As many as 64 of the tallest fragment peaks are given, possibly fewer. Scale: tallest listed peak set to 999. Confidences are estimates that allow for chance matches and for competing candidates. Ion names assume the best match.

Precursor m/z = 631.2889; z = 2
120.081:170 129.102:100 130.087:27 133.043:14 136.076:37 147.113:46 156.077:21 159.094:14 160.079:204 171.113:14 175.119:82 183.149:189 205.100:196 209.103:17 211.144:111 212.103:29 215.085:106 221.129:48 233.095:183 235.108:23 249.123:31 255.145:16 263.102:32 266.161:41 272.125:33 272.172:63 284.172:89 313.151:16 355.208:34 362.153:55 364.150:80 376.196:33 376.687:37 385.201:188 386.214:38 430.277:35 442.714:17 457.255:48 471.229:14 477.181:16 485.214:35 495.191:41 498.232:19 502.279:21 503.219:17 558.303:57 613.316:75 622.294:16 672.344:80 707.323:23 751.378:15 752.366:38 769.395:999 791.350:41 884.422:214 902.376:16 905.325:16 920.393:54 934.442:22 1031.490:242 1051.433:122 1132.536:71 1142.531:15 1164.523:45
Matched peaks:
- 147.113: y_1
- 284.172: y_2
- 355.208: y_3
- 502.279: y_4
- 791.350: y_6
- 920.393: y_7
- 1051.433: y_8
- 1164.523: y_9
- 211.144: b_2
- 471.229: b_4
- 129.102: y_1-H2O
- 130.087: y_1-NH3
- 266.161: y_2-H2O
- 902.376: y_7-H2O
- 183.149: a_2
- 485.214: EFAH internal
- 120.081: F immonium
- 133.043: C(cam) immonium
Proposed peptides:
1. PLMEC(+57.02)EFAHK, almost certain, 99%
PTMs: carbamidomethylation on C5
Calculated mass: 1260.5631 Da
Precursor mass error: +0.1 ppm
Intensity explained: 24%
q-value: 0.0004
Source protein: Cystatin fetuin-B-type domain-containing protein (A0A8P4G3X5)
Taxon: Dicentrarchus labrax
Peptide ends: one end was not made by the enzyme

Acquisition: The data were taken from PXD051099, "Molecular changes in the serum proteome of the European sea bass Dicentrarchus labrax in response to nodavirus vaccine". Organism: Dicentrarchus labrax. Sample conditions: material: blood serum. Digest: trypsin. Analysis was carried out on Orbitrap Exploris 480.